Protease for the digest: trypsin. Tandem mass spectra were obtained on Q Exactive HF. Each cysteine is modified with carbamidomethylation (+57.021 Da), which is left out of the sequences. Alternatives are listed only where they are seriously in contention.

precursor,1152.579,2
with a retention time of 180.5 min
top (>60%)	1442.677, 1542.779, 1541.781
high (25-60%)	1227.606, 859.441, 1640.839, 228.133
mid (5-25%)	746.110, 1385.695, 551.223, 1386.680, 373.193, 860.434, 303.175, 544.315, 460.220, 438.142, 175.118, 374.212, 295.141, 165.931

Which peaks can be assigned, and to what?
175.12,y1
303.18,y3
374.21,y4
544.32,y6
859.44,y8
1227.61,y12
1385.70,y14
1442.68,y15
1541.78,y16
1640.84,y17
228.13,b2
551.22,b4
373.19,b3-H2O
438.14,internal NYC
1542.78,y16 M+1

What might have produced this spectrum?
{"INYCLVVGGTGPVDEWGIAGAR": "99%"}

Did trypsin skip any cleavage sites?
The peptide contains none.

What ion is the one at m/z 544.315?
You are looking at y6 at m/z 544.315, which corresponds to the last 6 residues (GIAGAR), charge 1+.

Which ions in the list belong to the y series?
y1, y3, y4, y6, y8, y12, y14, y15, y16 and y17.